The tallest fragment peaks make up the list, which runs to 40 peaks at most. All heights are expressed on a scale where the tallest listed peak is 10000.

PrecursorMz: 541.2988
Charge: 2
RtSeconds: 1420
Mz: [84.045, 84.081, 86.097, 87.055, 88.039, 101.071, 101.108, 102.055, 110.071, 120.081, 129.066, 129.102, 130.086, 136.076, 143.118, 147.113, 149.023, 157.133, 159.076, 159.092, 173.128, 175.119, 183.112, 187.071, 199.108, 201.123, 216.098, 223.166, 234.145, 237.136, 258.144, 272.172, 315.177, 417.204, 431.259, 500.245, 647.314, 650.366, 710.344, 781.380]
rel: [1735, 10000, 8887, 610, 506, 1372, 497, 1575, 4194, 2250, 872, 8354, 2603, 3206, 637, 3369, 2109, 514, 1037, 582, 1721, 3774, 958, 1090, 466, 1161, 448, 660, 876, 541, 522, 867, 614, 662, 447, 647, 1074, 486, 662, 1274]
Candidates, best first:
* KTDVSTGFVK [low, 60%]
* none of these [low, 40%]
Neutral mass: 1080.583 Da
Assigned peaks: 84.08: immonium K-NH3; 88.04: immonium D; 101.11: a1; 120.08: immonium F; 129.10: y1-H2O; 130.09: y1-NH3; 147.11: y1

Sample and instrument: Sampled organism(s): Schistosoma mansoni. The sample: material: male head; time: adult, 45 days after mouse infection; sex: male. Protein digestion was performed with trypsin.